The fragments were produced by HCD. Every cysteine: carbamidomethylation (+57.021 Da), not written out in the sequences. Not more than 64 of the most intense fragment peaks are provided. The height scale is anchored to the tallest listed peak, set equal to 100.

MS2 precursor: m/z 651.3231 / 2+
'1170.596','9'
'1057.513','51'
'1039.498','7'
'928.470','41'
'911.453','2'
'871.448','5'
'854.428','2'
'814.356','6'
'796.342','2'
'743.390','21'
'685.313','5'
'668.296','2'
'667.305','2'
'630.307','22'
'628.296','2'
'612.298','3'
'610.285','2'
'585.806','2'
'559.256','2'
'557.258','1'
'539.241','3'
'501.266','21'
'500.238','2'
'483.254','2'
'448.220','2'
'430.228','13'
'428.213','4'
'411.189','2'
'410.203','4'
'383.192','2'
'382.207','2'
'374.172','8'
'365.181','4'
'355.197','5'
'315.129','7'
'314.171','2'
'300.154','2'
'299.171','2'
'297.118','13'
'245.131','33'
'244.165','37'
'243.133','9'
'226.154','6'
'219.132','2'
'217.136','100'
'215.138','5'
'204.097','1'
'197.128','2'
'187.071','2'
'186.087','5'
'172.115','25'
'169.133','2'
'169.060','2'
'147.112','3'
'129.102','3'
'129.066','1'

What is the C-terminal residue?
Lysine, symbol K.

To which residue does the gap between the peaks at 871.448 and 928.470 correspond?
The residue matching the gap of 57.022 is glycine (G), residue mass 57.021.

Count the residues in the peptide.
12 residues long.

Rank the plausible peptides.
MLEGQLEAGEPK
Confidence: 0.99

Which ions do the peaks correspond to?
147.112 y(1), 244.165 y(2), 430.228 y(4), 501.266 y(5), 630.307 y(6), 743.390 y(7), 871.448 y(8), 928.470 y(9), 1057.513 y(10), 1170.596 y(11), 585.806 y(11) 2+, 245.131 b(2), 374.172 b(3), 559.256 b(5), 129.102 y(1)-H2O, 226.154 y(2)-H2O, 355.197 y(3)-H2O, 483.254 y(5)-H2O, 612.298 y(6)-H2O, 854.428 y(8)-NH3, 911.453 y(9)-NH3, 1039.498 y(10)-H2O, 217.136 a(2), 129.066 internal-AG, 169.060 internal-EG-H2O, 186.087 internal-GQ, 187.071 internal-EG, 215.138 internal-LE-CO, 243.133 internal-LE, 297.118 internal-EGQ-H2O, 299.171 internal-GQL, 300.154 internal-LEG, 314.171 internal-LEA, 315.129 internal-EGQ, 428.213 internal-LEGQ

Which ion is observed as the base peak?
Ion: a(2). m/z: 217.136. Corresponds to the first 2 residues (ML), charge 1+, minus CO.

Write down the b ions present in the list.
b2, b3 and b5.